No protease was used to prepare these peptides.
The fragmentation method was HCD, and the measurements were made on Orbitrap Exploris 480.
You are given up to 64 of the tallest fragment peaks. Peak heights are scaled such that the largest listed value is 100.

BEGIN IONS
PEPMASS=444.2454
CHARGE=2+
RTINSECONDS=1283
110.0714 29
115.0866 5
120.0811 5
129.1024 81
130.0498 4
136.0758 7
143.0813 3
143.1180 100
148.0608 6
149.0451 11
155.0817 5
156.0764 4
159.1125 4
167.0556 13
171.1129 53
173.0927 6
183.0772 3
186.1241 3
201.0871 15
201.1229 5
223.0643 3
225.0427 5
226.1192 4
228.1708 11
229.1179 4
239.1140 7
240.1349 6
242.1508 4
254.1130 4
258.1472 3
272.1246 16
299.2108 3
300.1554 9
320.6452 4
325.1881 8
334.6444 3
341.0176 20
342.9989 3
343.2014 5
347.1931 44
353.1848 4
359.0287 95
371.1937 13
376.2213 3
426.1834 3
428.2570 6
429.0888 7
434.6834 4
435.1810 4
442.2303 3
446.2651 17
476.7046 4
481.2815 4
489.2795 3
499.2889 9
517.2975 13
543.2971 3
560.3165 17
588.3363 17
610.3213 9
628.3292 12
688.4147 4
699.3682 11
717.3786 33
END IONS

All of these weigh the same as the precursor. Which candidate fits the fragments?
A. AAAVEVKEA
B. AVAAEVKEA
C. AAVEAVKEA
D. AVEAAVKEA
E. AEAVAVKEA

The answer is AVEAAVKEA, option D.

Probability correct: 0.99
Identified fragments:
- int AA-CO, 115.0866
- int AA, 143.0813
- a2, 143.1180
- b2, 171.1129
- y2-H2O, 201.0871
- int VE-CO, 201.1229
- int VK, 228.1708
- int VE, 229.1179
- int KE-H2O, 240.1349
- int AAV, 242.1508
- int EAA-H2O, 254.1130
- int KE, 258.1472
- int EAA, 272.1246
- int AVK, 299.2108
- b3, 300.1554
- y3, 347.1931
- b4-H2O, 353.1848
- b4, 371.1937
- b5, 442.2303
- y4, 446.2651
- y5-H2O, 499.2889
- y5, 517.2975
- y6, 588.3363
- y7-H2O, 699.3682
- y7, 717.3786